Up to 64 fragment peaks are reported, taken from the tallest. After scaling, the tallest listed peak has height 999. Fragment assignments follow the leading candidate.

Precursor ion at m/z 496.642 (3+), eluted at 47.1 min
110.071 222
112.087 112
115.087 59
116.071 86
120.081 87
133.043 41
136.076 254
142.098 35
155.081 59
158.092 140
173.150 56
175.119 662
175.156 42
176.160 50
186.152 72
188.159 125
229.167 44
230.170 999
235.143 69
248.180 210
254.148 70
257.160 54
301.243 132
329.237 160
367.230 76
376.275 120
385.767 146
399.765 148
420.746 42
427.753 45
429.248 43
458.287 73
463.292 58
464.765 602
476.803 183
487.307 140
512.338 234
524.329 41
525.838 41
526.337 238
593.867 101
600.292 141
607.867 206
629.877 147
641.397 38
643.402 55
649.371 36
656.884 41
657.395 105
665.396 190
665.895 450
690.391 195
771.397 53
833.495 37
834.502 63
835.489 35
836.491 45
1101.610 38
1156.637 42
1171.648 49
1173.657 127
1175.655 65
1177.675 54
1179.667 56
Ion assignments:
* 112.087 = immonium R-NH3
* 136.076 = immonium Y
* 158.092 = y1-NH3
* 175.119 = y1
* 230.170 = cleaved tag
* 254.148 = int(PGV)
* 257.160 = y2-NH3
* 399.765 = b3++
* 476.803 = b5++
* 512.338 = int(K[TMT6plex]PG)
* 524.329 = y7++
* 526.337 = b6++
* 607.867 = b7++
* 657.395 = b8++
* 690.391 = y6
Call: [TMT6plex]-PNK[TMT6plex]PGVYVR
Reliability: 99%
PTMs: a TMT 6/10/11-plex tag on the N-terminus and a TMT 6/10/11-plex tag on K3; Elemental formula: C63[13C]8H116N16[15N]2O16; Bonds covered: 6 of 8; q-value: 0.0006

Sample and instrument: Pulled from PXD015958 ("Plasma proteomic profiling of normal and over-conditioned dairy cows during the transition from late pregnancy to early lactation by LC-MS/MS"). The sample under study is from Bos taurus. Sample details: strain: Holstein; material: blood plasma. Digestion enzyme: trypsin. Tandem mass spectra were obtained on Q Exactive Plus.